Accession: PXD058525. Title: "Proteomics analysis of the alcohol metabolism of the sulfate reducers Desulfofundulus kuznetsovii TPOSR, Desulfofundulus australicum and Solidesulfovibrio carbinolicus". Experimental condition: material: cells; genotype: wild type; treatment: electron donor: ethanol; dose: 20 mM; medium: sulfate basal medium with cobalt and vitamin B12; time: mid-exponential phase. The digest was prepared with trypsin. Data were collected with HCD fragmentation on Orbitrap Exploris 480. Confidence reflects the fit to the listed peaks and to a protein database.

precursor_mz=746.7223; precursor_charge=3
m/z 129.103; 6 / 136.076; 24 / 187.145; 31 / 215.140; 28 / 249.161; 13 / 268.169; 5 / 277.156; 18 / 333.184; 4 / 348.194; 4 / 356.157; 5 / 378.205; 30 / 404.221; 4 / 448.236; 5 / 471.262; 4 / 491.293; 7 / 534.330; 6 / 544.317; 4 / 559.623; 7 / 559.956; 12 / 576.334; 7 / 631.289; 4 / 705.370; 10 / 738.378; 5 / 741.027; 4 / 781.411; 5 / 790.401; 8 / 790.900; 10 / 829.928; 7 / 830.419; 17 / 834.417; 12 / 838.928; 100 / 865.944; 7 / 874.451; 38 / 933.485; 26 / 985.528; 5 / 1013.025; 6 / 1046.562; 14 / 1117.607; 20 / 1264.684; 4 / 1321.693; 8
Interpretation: TLYLAPSGNGFAIVEEKWSR (prob. 0.90)
Mods: none
Molecular formula: C103H156N26O30
Mass error: -1.3 ppm
Bonds covered: 14 of 19
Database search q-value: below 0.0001
Neutral mass: 2237.145 Da
Order taken from the database: T1-L2, S7-N9, W18-R20
Fragment matches:
448.24: y3
576.33: y4
705.37: y5
834.42: y6
933.49: y7
1046.56: y8
1117.61: y9
1264.68: y10
1321.69: y11
790.40: y14++
838.93: y15++
874.45: y16++
215.14: b2
378.21: b3
491.29: b4
738.38: y13-NH3++
781.41: y14-H2O++
829.93: y15-H2O++
830.42: y15-NH3++
865.94: y16-NH3++
544.32: b5-H2O
187.15: a2
249.16: int. LY-CO
277.16: int. LY
348.19: int. YLA
356.16: int. PSGN
136.08: immonium Y
790.90: y14++ iso1